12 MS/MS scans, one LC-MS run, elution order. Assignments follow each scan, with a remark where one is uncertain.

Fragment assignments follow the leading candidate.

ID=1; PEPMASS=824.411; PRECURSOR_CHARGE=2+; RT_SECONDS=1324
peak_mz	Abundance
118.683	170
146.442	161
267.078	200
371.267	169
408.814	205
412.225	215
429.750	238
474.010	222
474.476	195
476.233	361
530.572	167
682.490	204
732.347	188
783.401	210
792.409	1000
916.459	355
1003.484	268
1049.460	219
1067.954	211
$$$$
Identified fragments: 476.23 (y4) | 916.46 (y8) | 1003.48 (y9 +S) | 732.35 (b8) | 792.41 (prec-CH4SO++)
Possible peptides:
1. GASSLTQSPSQKPGM[+15.9949]R (60%)

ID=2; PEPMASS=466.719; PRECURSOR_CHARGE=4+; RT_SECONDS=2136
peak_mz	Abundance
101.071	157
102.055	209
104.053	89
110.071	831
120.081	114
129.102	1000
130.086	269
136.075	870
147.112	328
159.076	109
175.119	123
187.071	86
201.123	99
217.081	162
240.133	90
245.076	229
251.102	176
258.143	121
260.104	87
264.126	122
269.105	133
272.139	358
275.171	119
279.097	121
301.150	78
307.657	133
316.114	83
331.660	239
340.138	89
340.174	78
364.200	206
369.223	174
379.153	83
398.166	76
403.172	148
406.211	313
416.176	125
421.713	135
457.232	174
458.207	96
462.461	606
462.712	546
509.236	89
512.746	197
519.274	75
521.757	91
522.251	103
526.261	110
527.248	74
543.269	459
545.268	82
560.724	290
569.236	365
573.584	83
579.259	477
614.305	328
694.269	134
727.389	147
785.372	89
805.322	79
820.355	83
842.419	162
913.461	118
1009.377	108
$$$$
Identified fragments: 147.11 (y1 +K) | 275.17 (y2 +Q) | 406.21 (y3 +M) | 543.27 (y4 +H) | 272.14 (y4++) | 614.31 (y5 +A) | 307.66 (y5++) | 727.39 (y6 +L) | 364.20 (y6++) | 842.42 (y7 +D) | 421.71 (y7++) | 913.46 (y8 +A) | 457.23 (y8++) | 521.76 (y9++ +E) | 579.26 (y10++ +D) | 301.15 (b3 +KGD) | 569.24 (b10++) | 129.10 (y1-H2O) | 130.09 (y1-NH3) | 258.14 (y2-NH3) | 512.75 (y9-H2O++) | 526.26 (b5-H2O) | 527.25 (b5-NH3) | 264.13 (b5-NH3++) | 403.17 (b7-NH3++) | 560.72 (b10-NH3++) | 462.46 (prec-NH3++++) | 159.08 (int AD-CO) | 187.07 (int AD) | 217.08 (int DE-CO) | 245.08 (int DE) | 251.10 (int DY-CO) | 260.10 (int MQ) | 269.11 (int HM) | 279.10 (int DY) | 316.11 (int DEA) | 416.18 (int GDKD) | 101.07 (immonium Q) | 102.06 (immonium E) | 104.05 (immonium M) | 110.07 (immonium H) | 136.08 (immonium Y) | 462.71 (prec-NH3++++ isotope)
Possible peptides:
1. KGDKDYDEADLAHMQK (99%)
Modified residues: none | Chemical formula: C78H122N22O29S | Bond coverage: 11 of 15 | From protein: Translation machinery associated TMA7 (AXG93_2752s2150, A0A176VTQ7) | Order not fixed by the main ion series: K1-D3, K4-Y6

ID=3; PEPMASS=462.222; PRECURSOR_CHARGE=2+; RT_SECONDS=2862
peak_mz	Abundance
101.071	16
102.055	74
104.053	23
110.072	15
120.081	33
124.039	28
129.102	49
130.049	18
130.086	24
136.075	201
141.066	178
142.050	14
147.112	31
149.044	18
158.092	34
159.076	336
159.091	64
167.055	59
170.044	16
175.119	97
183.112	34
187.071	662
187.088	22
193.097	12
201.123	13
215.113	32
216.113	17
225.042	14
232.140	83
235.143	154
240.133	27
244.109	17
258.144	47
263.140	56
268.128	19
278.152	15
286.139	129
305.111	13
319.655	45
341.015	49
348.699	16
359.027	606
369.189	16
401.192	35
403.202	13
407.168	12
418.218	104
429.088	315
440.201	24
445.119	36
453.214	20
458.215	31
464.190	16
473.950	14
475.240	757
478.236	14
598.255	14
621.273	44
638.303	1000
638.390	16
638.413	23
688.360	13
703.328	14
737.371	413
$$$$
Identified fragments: 175.12 (y1 +R) | 232.14 (y2 +G) | 418.22 (y3 +W) | 475.24 (y4 +G) | 638.30 (y5 +Y) | 319.66 (y5++) | 737.37 (y6 +V) | 369.19 (y6++) | 187.07 (b2 +GE) | 286.14 (b3 +V) | 158.09 (y1-NH3) | 215.11 (y2-NH3) | 401.19 (y3-NH3) | 458.22 (y4-NH3) | 621.27 (y5-NH3) | 268.13 (b3-H2O) | 159.08 (a2) | 258.14 (a3) | 453.21 (prec-H2O++) | 216.11 (int GW-CO) | 235.14 (int VY-CO) | 244.11 (int GW) | 263.14 (int VY) | 407.17 (int YGW) | 464.19 (int YGWG) | 102.06 (immonium E) | 136.08 (immonium Y) | 159.09 (immonium W)
Possible peptides:
1. GEVYGWGR (99%)
Modified residues: none | Chemical formula: C42H58N12O12 | Bond coverage: 6 of 7 | From protein: RCC1-like domain-containing protein (AXG93_1765s1010, A0A176VGA7) | Order not fixed by the main ion series: G1-E2

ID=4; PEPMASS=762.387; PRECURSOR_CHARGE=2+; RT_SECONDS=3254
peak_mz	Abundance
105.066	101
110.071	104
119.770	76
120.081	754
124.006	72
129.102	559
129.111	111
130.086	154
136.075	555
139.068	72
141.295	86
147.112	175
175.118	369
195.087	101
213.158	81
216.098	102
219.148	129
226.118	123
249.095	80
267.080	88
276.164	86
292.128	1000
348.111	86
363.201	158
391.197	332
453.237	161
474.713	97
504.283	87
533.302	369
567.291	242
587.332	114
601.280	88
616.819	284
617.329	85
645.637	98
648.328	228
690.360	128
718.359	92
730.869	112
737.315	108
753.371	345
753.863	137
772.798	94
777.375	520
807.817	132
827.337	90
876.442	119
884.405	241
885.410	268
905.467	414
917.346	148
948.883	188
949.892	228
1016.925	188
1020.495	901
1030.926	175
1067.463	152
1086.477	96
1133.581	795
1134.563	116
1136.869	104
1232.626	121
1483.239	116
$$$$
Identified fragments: 175.12 (y1 +R) | 276.16 (y2 +T) | 533.30 (y5 +ASV) | 648.33 (y6 +D) | 777.38 (y7 +E) | 905.47 (y8 +K) | 453.24 (y8++) | 1020.50 (y9 +D) | 1133.58 (y10 +L) | 567.29 (y10++) | 616.82 (y11++ +V) | 690.36 (y12++ +F) | 292.13 (b3 +SGF) | 391.20 (b4 +V) | 504.28 (b5 +L) | 876.44 (b8 +DKE) | 363.20 (a4) | 213.16 (int VL) | 120.08 (immonium F)
Possible peptides:
1. SGFVLDKEDASVTR (99%)
Modified residues: none | Chemical formula: C65H106N18O24 | Bond coverage: 10 of 13 | From protein: Alpha N-terminal protein methyltransferase 1 (AXG93_223s1000, A0A176W5F8) | Order not fixed by the main ion series: S1-G2, A10-V12

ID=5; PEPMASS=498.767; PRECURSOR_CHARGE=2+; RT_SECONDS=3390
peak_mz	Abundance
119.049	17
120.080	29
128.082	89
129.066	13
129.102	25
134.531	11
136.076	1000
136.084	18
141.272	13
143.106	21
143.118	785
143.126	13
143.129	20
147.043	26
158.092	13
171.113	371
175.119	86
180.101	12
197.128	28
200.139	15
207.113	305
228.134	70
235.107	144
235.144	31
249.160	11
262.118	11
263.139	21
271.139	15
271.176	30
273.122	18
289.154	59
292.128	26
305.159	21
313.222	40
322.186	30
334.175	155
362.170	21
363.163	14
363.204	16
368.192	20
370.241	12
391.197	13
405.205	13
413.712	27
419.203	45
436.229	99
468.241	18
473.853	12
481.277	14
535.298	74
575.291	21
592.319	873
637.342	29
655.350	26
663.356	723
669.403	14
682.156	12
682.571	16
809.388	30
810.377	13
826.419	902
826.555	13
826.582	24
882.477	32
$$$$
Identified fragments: 175.12 (y1 +R) | 322.19 (y2 +F) | 436.23 (y3 +N) | 535.30 (y4 +V) | 592.32 (y5 +G) | 663.36 (y6 +A) | 826.42 (y7 +Y) | 413.71 (y7++) | 171.11 (b2 +AV) | 334.18 (b3 +Y) | 158.09 (y1-NH3) | 305.16 (y2-NH3) | 419.20 (y3-NH3) | 575.29 (y5-NH3) | 809.39 (y7-NH3) | 143.12 (a2) | 129.07 (int AG) | 207.11 (int YA-CO) | 228.13 (int AGV) | 235.11 (int YA) | 235.14 (int VY-CO) | 262.12 (int NF) | 263.14 (int VY) | 271.14 (int GVN) | 292.13 (int YAG) | 391.20 (int VYAG) | 120.08 (immonium F) | 136.08 (immonium Y)
Possible peptides:
1. AVYAGVNFR (99%)
Modified residues: none | Chemical formula: C46H69N13O12 | Bond coverage: 7 of 8 | From protein: phosphopyruvate hydratase (AXG93_1783s1050, A0A176VF03) | Order not fixed by the main ion series: A1-V2

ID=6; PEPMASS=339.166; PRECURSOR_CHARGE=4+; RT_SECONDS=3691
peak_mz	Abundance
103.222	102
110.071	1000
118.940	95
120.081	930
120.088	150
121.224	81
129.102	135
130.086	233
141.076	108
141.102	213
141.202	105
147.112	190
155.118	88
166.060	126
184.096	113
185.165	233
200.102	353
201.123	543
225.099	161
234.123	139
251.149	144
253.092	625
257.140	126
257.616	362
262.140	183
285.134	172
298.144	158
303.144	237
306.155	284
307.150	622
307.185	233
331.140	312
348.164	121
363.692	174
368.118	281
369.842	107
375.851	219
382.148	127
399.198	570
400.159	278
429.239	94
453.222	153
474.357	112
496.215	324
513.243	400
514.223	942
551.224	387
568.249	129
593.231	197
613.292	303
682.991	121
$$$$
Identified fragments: 147.11 (y1 +K) | 262.14 (y2 +D) | 399.20 (y3 +H) | 200.10 (y3++) | 514.22 (y4 +D) | 257.62 (y4++) | 613.29 (y5 +V) | 307.15 (y5++) | 363.69 (y6++ +L) | 375.85 (y9+++ +HFD) | 513.24 (b4) | 129.10 (y1-H2O) | 130.09 (y1-NH3) | 496.22 (y4-H2O) | 298.14 (y5-H2O++) | 348.16 (b3-H2O) | 201.12 (a2) | 225.10 (int DH-CO) | 251.15 (int IH) | 253.09 (int DH) | 257.14 (int HF-CO) | 285.13 (int HF) | 368.12 (int DHD) | 400.16 (int HFD) | 110.07 (immonium H) | 120.08 (immonium F)
Possible peptides:
1. DIHFDLVDHDK (99%)
Modified residues: none | Chemical formula: C60H88N16O20 | Bond coverage: 8 of 10 | Order not fixed by the main ion series: D1-I2, H3-F4

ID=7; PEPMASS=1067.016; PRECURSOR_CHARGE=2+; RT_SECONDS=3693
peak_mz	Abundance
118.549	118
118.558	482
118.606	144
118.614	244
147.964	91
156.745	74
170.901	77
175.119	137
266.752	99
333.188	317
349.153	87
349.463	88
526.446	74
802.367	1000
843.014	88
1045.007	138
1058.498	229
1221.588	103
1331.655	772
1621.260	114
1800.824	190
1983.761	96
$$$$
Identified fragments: 175.12 (y1 +R) | 333.19 (y3 +SA) | 802.37 (y7) | 1331.66 (b12) | 1800.82 (b16) | 1058.50 (prec-NH3++)
Possible peptides:
1. LANTVTMSELRDPQEDSAR (60%)

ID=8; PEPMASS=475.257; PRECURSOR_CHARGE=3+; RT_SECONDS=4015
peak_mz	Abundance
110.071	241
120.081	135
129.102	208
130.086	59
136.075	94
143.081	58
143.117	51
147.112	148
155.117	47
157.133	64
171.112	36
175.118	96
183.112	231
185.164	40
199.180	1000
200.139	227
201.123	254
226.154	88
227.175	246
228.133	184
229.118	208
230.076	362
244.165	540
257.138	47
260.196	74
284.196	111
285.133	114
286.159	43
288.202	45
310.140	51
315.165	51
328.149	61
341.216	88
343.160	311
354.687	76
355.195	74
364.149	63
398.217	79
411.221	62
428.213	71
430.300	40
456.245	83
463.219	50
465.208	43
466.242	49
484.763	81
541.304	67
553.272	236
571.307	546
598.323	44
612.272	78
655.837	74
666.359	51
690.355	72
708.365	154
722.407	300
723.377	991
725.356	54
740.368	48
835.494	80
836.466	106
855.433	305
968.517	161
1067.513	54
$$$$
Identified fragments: 147.11 (y1 +K) | 244.17 (y2 +P) | 571.31 (y5 +PTE) | 286.16 (y5++) | 708.37 (y6 +H) | 354.69 (y6++) | 855.43 (y7 +F) | 968.52 (y8 +I) | 484.76 (y8++) | 541.30 (y9++ +L) | 598.32 (y10++ +N) | 655.84 (y11++ +D) | 229.12 (b2 +LD) | 343.16 (b3 +N) | 456.25 (b4 +L) | 129.10 (y1-H2O) | 130.09 (y1-NH3) | 226.15 (y2-H2O) | 355.20 (y3-H2O) | 690.36 (y6-H2O) | 201.12 (a2) | 315.17 (a3) | 310.14 (int PTE-H2O) | 328.15 (int PTE) | 341.22 (int NLI) | 398.22 (int IFH) | 465.21 (int HPTE) | 110.07 (immonium H) | 120.08 (immonium F)
Possible peptides:
1. LDNLIFHPTEPK (99%)
Modified residues: none | Chemical formula: C66H102N16O19 | Bond coverage: 9 of 11 | From protein: Acyl-CoA dehydrogenase family member 11 (AXG93_1543s1150, A0A176VXF5) | Order not fixed by the main ion series: P8-E10

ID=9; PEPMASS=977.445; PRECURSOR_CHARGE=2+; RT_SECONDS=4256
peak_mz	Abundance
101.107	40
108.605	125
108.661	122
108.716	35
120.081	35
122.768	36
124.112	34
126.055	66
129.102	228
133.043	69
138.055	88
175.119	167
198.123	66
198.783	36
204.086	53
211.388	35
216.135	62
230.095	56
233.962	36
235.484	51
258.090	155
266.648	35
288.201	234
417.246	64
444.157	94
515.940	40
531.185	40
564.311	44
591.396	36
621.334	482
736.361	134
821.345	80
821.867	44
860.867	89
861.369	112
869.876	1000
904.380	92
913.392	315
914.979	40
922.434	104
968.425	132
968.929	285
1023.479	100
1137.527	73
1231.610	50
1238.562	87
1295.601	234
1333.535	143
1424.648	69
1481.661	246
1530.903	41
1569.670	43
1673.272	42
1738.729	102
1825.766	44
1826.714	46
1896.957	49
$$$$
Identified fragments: 175.12 (y1 +R) | 288.20 (y2 +L) | 417.25 (y3 +E) | 564.31 (y4 +F) | 621.33 (y5 +G) | 736.36 (y6 +D) | 922.43 (y7 +W) | 1023.48 (y8 +T) | 1137.53 (y9 +N) | 1238.56 (y10 +T) | 1295.60 (y11 +G) | 1424.65 (y12 +E) | 1481.66 (y13 +G) | 821.35 (y14++ +C[+57.0215]) | 1738.73 (y15 +P) | 869.88 (y15++) | 1825.77 (y16 +S) | 913.39 (y16++) | 216.14 (b2 +KS) | 1333.54 (b12) | 860.87 (y15-H2O++) | 861.37 (y15-NH3++) | 904.38 (y16-H2O++) | 198.12 (b2-H2O) | 101.11 (a1) | 968.43 (prec-H2O++) | 968.93 (prec-NH3++) | 230.10 (int PC[+57.0215]-CO) | 258.09 (int PC[+57.0215]) | 444.16 (int PC[+57.0215]GE) | 120.08 (immonium F) | 133.04 (immonium C(cam))
Possible peptides:
1. KSPC[+57.0215]GEGTNTWDGFELR (99%)
Modified residues: carbamidomethylation on C4 | Chemical formula: C83H124N24O29S | Bond coverage: 16 of 16 | Order not fixed by the main ion series: none

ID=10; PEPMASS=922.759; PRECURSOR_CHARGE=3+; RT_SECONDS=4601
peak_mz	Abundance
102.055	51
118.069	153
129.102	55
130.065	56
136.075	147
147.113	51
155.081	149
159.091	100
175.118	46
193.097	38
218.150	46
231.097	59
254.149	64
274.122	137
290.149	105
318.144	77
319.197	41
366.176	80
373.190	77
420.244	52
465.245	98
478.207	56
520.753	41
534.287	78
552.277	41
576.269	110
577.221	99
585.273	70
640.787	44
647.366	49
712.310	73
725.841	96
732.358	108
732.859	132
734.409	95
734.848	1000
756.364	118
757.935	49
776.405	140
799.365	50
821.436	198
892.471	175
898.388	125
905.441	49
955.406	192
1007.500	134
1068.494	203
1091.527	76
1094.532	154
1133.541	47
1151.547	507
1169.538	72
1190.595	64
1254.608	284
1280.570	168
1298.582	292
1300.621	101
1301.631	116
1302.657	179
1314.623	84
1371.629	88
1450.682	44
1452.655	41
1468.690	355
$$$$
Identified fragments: 147.11 (y1 +K) | 218.15 (y2 +A) | 319.20 (y3 +T) | 420.24 (y4 +T) | 534.29 (y5 +N) | 647.37 (y6 +L) | 734.41 (y7 +S) | 821.44 (y8 +S) | 892.47 (y9 +A) | 1007.50 (y10 +D) | 1094.53 (y11 +S) | 1151.55 (y12 +G) | 1314.62 (y13 +Y) | 1371.63 (y14 +G) | 1468.69 (y15 +P) | 734.85 (y15++) | 799.37 (y16++ +E) | 366.18 (b3 +LDH) | 465.25 (b4 +V) | 552.28 (b5 +S) | 712.31 (b6 +C[+57.0215]) | 898.39 (b7 +W) | 955.41 (b8 +G) | 478.21 (b8++) | 1068.49 (b9 +L) | 1169.54 (b10 +T) | 585.27 (b10++) | 1298.58 (b11 +E) | 1452.66 (b13 +PG) | 129.10 (y1-H2O) | 1133.54 (y12-H2O) | 1450.68 (y15-H2O) | 725.84 (y15-H2O++) | 576.27 (b10-H2O++) | 1280.57 (b11-H2O) | 640.79 (b11-H2O++) | 155.08 (int PG) | 231.10 (int TE) | 318.14 (int PGY) | 577.22 (int PGYGSD) | 102.06 (immonium E) | 136.08 (immonium Y) | 159.09 (immonium W)
Possible peptides:
1. LDHVSC[+57.0215]WGLTEPGYGSDASSLNTTAK (99%)
Modified residues: carbamidomethylation on C6 | Chemical formula: C118H180N32O43S | Bond coverage: 23 of 25 | From protein: Uncharacterized protein (AXG93_4421s1270, A0A176WGF8) | Order not fixed by the main ion series: L1-H3

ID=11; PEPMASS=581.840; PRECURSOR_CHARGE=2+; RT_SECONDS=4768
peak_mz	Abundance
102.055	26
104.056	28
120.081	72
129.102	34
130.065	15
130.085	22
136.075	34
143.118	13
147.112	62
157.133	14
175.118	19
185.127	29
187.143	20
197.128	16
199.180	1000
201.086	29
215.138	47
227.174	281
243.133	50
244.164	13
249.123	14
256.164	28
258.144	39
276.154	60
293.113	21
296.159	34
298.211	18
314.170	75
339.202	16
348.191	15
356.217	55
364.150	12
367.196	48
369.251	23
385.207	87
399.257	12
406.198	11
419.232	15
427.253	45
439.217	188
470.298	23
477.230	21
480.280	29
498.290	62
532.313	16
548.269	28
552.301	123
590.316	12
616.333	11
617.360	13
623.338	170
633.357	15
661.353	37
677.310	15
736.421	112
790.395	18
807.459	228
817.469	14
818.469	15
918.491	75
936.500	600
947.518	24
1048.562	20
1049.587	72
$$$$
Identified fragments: 147.11 (y1 +K) | 276.15 (y2 +E) | 439.22 (y3 +Y) | 552.30 (y4 +L) | 623.34 (y5 +A) | 736.42 (y6 +L) | 807.46 (y7 +A) | 936.50 (y8 +E) | 1049.59 (y9 +I) | 227.17 (b2 +LI) | 356.22 (b3 +E) | 427.25 (b4 +A) | 129.10 (y1-H2O) | 130.09 (y1-NH3) | 258.14 (y2-H2O) | 918.49 (y8-H2O) | 199.18 (a2) | 399.26 (a4) | 157.13 (int AL-CO) | 185.13 (int AL) | 201.09 (int EA) | 215.14 (int IE-CO) | 243.13 (int IE) | 256.16 (int ALA) | 293.11 (int YE) | 296.16 (int IEA-H2O) | 298.21 (int LAL) | 314.17 (int IEA) | 348.19 (int ALY) | 369.25 (int ALAL) | 385.21 (int EALA) | 406.20 (int LYE) | 477.23 (int ALYE) | 102.06 (immonium E) | 136.08 (immonium Y)
Possible peptides:
1. LIEALALYEK (99%)
Modified residues: none | Chemical formula: C55H91N11O16 | Bond coverage: 9 of 9 | Order not fixed by the main ion series: none

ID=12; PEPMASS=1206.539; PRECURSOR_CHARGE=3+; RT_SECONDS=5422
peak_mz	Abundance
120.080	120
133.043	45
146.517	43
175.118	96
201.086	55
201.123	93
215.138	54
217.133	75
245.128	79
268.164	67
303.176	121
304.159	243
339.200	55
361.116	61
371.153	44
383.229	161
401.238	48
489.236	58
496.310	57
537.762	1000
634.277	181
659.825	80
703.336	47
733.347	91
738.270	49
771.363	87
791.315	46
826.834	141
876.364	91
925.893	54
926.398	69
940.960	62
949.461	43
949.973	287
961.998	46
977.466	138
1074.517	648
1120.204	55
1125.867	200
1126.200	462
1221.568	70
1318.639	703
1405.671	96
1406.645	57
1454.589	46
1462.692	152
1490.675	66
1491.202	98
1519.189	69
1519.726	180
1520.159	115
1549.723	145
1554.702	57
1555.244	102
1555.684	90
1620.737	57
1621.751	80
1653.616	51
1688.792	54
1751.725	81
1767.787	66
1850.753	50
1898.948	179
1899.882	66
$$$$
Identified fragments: 175.12 (y1 +R) | 304.16 (y2 +E) | 634.28 (y5 +TND) | 733.35 (y6 +V) | 977.47 (y8 +PF) | 489.24 (y8++) | 1074.52 (y9 +P) | 537.76 (y9++) | 1318.64 (y11 +PF) | 659.83 (y11++) | 1405.67 (y12 +S) | 703.34 (y12++) | 1462.69 (y13 +G) | 1549.72 (y14 +S) | 201.09 (b2 +AE) | 361.12 (b3 +C[+57.0215]) | 738.27 (b6 +TFE) | 791.32 (b14++) | 826.83 (b15++ +A) | 1751.73 (b16 +V) | 876.36 (b16++) | 925.89 (b17++ +V) | 201.12 (int VT) | 217.13 (int PF-CO) | 245.13 (int PF) | 120.08 (immonium F) | 133.04 (immonium C(cam)) | 926.40 (b17++ isotope)
Possible peptides:
1. AEC[+57.0215]TFEEAYQHTGGAVVFASGSPFPPFVTNDER (90%)
Modified residues: carbamidomethylation on C3 | Chemical formula: C161H229N41O53S | Bond coverage: 17 of 32 | Order not fixed by the main ion series: A1-E2, T4-E6, E7-G14, F18-A19, P23-F24, P26-F27, T29-D31

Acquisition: The sample is from Marchantia polymorpha. Enzymatic digestion was performed using trypsin. The instrument in this experiment was Q Exactive Plus; ions were fragmented by HCD.